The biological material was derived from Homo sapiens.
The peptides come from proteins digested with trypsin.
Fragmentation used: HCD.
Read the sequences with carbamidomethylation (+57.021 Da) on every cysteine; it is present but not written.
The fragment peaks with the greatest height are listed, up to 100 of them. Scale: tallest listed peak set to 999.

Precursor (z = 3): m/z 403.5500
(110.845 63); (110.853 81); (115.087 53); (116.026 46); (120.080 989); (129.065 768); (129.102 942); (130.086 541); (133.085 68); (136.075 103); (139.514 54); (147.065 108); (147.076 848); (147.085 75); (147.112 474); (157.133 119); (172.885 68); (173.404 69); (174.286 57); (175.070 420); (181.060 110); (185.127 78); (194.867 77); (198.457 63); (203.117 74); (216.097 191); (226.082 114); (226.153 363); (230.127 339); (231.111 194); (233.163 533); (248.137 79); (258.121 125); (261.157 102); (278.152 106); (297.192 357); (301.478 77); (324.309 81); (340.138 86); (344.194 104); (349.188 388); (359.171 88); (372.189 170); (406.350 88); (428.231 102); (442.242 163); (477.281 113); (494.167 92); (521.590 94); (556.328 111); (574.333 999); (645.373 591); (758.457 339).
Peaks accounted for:
m/z 147.112: y1+
m/z 278.152: y2+
m/z 349.188: y3+
m/z 477.281: y4+
m/z 574.333: y5+
m/z 645.373: y6+
m/z 758.457: y7+
m/z 175.070: b2+
m/z 129.102: y1-H2O+
m/z 130.086: y1-NH3+
m/z 147.076: a2+
m/z 157.133: LA-CO internal
m/z 185.127: LA internal
m/z 216.097: SQ internal
m/z 226.153: PK internal
m/z 233.163: FL-CO internal
m/z 261.157: FL internal
m/z 297.192: APK internal
m/z 428.231: PKAM internal
m/z 120.080: imm(F)
Top candidate: SSQFLAPKAMK with an M+1 precursor (prob. 0.45); else SSQ(deam)FLAPKAMK (prob. 0.40)
Organism: Homo sapiens